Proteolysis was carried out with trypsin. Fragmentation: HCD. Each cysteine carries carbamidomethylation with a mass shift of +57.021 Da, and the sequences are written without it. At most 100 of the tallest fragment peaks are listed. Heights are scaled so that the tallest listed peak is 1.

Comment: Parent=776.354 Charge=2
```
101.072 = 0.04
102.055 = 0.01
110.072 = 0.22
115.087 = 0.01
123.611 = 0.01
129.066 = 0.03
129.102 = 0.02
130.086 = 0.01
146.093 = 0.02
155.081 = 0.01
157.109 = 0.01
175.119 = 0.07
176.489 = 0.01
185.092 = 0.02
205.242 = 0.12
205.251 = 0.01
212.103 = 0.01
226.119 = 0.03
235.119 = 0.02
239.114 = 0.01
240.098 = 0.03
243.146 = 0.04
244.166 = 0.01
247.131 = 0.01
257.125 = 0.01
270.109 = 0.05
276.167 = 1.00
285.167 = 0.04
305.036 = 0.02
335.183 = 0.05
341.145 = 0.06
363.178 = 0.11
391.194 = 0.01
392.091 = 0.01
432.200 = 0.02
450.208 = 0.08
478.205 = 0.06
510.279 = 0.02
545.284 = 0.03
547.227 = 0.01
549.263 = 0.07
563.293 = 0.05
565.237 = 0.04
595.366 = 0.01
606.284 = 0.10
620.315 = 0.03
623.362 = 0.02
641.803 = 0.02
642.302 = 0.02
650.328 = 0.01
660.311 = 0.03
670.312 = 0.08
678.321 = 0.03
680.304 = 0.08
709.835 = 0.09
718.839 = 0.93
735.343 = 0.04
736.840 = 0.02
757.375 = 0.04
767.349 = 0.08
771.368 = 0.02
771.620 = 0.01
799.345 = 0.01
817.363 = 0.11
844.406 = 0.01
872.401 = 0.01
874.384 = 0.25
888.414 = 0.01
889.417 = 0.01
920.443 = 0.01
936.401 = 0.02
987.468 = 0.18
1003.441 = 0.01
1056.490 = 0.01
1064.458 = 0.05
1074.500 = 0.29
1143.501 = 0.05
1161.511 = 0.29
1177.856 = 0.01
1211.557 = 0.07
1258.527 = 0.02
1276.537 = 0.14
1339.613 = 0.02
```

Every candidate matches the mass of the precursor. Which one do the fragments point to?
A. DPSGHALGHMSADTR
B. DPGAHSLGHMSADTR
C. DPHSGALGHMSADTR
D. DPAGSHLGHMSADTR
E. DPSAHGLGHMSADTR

Result: B, DPGAHSLGHMSADTR.

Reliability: firm, 99%
Fragment matches:
* 101.072 = internal GA-CO
* 110.072 = imm. H
* 129.066 = internal GA
* 155.081 = internal PG
* 157.109 = y1-H2O+
* 175.119 = y1+
* 185.092 = a2+
* 226.119 = internal PGA
* 270.109 = b3+
* 276.167 = y2+
* 341.145 = b4+
* 363.178 = internal PGAH
* 391.194 = y3+
* 450.208 = a5+
* 478.205 = b5+
* 547.227 = b6-H2O+
* 549.263 = y5+
* 563.293 = internal PGAHSL
* 565.237 = b6+
* 606.284 = y11++
* 641.803 = y12++
* 642.302 = y12++ isotope
* 650.328 = a7+
* 660.311 = b7-H2O+
* 670.312 = y13++
* 678.321 = b7+
* 680.304 = y6+
* 709.835 = y14-H2O++
* 718.839 = y14++
* 735.343 = b8+
* 767.349 = parent-H2O++
* 799.345 = y7-H2O+
* 817.363 = y7+
* 844.406 = a9+
* 872.401 = b9+
* 874.384 = y8+
* 987.468 = y9+
* 1003.441 = b10+
* 1056.490 = y10-H2O+
* 1074.500 = y10+
* 1143.501 = b12-H2O+
* 1161.511 = b12+
* 1211.557 = y11+
* 1258.527 = b13-H2O+
* 1276.537 = b13+
* 1339.613 = y13+